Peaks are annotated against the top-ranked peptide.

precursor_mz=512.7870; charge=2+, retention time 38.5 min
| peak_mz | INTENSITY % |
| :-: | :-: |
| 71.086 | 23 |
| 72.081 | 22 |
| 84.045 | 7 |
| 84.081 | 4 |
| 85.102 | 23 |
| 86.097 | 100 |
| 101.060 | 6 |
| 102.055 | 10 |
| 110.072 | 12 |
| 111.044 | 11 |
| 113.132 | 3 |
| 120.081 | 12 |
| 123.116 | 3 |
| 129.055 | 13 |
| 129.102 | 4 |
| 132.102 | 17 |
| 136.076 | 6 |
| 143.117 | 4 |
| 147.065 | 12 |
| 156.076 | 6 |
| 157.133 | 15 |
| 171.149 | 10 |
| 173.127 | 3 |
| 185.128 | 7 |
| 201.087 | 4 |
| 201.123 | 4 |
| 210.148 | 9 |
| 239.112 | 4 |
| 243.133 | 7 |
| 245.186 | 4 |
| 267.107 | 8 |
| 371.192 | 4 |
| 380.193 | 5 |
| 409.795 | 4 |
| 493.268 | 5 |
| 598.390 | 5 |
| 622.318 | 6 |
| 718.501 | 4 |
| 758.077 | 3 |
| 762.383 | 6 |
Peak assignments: y1 at 132.102, y2 at 245.186, b2 at 267.107, b3 at 380.193, b4 at 493.268, b5 at 622.318, b7-H2O at 762.383, a2 at 239.112, int(SL-CO) at 173.127, int(EA) at 201.087, int(SL) at 201.123, int(EL) at 243.133, E-H2O immonium at 84.045, L/I immonium at 86.097, E immonium at 102.055, H immonium at 110.072
Top hit: HELLEASLL
Reliability: 0.90
Runners-up: IEIHEGTIL 0.05
Another sequence also explains some of the peaks.
PTMs: none
Molecular formula: C46H77N11O15
Theoretical neutral mass: 1023.5601 Da
Backbone bonds with an ion: 6 of 8
Residues the ladder does not order: H1-E2, A6-S7

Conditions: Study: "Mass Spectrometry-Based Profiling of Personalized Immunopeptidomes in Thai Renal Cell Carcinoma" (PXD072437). Origin (species): Homo sapiens. Sample details: material: kidney tumour tissue; clinical group: renal cell carcinoma; extract: HLA class I immunopeptides (W6/32 immunoprecipitation); fraction: 6. Measurement was carried out with no protease digestion. For these measurements the instrument was Q Exactive HF.